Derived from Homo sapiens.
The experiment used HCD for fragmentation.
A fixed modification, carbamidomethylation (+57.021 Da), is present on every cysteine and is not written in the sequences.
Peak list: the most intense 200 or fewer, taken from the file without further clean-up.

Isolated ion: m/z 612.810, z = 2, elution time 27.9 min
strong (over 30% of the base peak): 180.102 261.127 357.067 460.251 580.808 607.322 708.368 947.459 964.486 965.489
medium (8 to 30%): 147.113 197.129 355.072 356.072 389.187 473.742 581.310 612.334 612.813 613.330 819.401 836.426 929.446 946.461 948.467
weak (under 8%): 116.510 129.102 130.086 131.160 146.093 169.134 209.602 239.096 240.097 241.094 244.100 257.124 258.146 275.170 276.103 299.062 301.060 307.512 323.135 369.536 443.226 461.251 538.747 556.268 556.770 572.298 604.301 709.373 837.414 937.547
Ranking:
- LM(+15.99)QQTFGQQK (prob. 0.99)
From protein: Enhancer of filamentation 1 (NEDD9, Q14511)
Location: 81-90
Protein's organism: Homo sapiens
Measured neutral mass: 1223.605 Da
Assignments: 129.10 [y1-H2O+] | 130.09 [y1-NH3+] | 147.11 [y1+] | 197.13 [b2-CH4SO+] | 257.12 [QQ internal] | 258.15 [y2-NH3+] | 261.13 [b2+] | 275.17 [y2+] | 276.10 [M(+15.99)Q internal] | 389.19 [b3+] | 443.23 [y4-NH3+] | 460.25 [y4+] | 461.25 [y4+ isotope] | 473.74 [y8-H2O++] | 556.27 [y9++] | 556.77 [y9++ isotope] | 580.81 [prec-CH4SO++] | 581.31 [prec-CH4SO++ isotope] | 607.32 [y5+] | 708.37 [y6+] | 709.37 [y6+ isotope] | 819.40 [y7-NH3+] | 836.43 [y7+] | 947.46 [y8-NH3+] | 948.47 [y8-NH3+ isotope] | 964.49 [y8+] | 965.49 [y8+ isotope]